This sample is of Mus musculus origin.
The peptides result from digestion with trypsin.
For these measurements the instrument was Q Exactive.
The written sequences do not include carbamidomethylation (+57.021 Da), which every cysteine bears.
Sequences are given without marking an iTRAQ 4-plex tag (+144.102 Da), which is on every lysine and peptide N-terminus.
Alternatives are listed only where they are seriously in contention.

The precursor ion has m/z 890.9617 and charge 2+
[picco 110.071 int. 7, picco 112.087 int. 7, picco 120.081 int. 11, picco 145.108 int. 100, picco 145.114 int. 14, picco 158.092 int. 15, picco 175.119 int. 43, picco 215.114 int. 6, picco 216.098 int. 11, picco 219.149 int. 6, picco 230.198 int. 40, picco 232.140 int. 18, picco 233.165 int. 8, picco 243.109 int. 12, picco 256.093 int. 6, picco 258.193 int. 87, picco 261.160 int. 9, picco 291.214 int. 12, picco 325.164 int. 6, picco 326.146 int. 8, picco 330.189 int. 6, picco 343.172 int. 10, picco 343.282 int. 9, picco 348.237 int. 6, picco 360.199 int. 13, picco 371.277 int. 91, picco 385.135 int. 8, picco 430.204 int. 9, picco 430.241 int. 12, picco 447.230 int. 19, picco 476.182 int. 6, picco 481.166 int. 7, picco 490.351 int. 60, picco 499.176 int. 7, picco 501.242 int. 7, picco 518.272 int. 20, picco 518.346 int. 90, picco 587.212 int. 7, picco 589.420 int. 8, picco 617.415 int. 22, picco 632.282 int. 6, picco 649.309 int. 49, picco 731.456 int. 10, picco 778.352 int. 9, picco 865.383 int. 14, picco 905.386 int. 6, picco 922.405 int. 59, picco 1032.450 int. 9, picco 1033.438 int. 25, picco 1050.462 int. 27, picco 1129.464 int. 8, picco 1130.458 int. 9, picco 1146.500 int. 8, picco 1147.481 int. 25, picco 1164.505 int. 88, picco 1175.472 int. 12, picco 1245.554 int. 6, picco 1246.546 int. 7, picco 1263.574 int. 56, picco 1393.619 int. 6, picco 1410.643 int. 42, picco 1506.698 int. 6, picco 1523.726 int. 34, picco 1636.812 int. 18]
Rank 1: ILFVNQGSEMASQGR, 99%
PTMs: only the fixed ones
Theoretical neutral mass: 1779.9060 Da
Precursor mass error: +1.6 ppm
Backbone bonds with an ion: 14 of 14
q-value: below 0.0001
Protein's organism: Mus musculus
Neutral mass: 1779.909 Da
Ion assignments:
m/z 145.108: whole tag
m/z 371.277: b2
m/z 518.346: b3
m/z 1164.505: y11
m/z 258.193: b1
m/z 490.351: a3
m/z 922.405: y9
m/z 1263.574: y12
m/z 649.309: y6
m/z 175.119: y1
m/z 1410.643: y13
m/z 230.198: a1
m/z 1523.726: y14
m/z 1050.462: y10
m/z 1033.438: y10-17
m/z 1147.481: y11-17
m/z 617.415: b4
m/z 518.272: y5
m/z 447.230: y4
m/z 232.140: y2
m/z 158.092: y1-17
m/z 865.383: y8
m/z 360.199: y3
m/z 243.109: internal-NQ
m/z 216.098: internal-SQ
m/z 120.081: immonium F
m/z 343.172: y3-17
m/z 731.456: b5
m/z 261.160: internal-LF
m/z 343.282: a2
m/z 1032.450: y10-18
m/z 778.352: y7
m/z 430.204: y4-17
m/z 1146.500: y11-18
m/z 589.420: a4
m/z 233.165: internal-LF-28
m/z 112.087: immonium R-17
m/z 501.242: y5-17
m/z 1246.546: y12-17
m/z 215.114: y2-17
m/z 1393.619: y13-17
m/z 1245.554: y12-18
m/z 1506.698: y14-17
m/z 905.386: y9-17